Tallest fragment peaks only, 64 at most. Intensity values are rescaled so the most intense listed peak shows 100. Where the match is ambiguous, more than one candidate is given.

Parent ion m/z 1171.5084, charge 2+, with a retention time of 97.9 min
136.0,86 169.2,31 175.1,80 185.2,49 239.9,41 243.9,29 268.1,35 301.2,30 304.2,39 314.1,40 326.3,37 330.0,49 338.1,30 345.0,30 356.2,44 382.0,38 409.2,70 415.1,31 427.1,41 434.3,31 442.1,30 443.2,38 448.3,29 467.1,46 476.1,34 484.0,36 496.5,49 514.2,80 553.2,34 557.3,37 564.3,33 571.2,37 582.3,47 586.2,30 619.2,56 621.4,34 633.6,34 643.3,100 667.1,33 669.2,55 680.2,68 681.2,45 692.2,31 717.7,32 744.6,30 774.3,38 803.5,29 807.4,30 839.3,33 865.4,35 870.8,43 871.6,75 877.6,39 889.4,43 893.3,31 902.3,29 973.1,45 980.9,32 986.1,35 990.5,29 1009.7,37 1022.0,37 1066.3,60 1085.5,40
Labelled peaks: 175.1 [y1 +R], 304.2 [y2 +E], 582.3 [y4 +MF], 669.2 [y5 +S], 1085.5 [y9], 621.4 [y11(2+) +GV], 185.2 [b2 +SP], 314.1 [b3 +E], 443.2 [b4 +E], 514.2 [b5 +A], 643.3 [b6 +E], 774.3 [b7 +M], 902.3 [b8 +Q]
Candidates: {"SPEEAEMQAQGVDVMASMFER": "99%"}
PTMs: none; Monoisotopic mass: 2341.0025 Da; Error: -0.1 ppm; Share of listed intensity explained: 25%; Cleavages seen: 13 of 20; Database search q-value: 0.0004; Measured neutral mass: 2341.002 Da

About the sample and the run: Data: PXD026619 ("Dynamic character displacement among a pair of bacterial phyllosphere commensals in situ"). Organisms in this study: Rhizobium sp. Leaf68 and Sphingomonas sp. Leaf257. Protease for the digest: trypsin. Instrument = Orbitrap Fusion; fragmentation = HCD. MS2 resolution: low (0.5 m/z tolerance).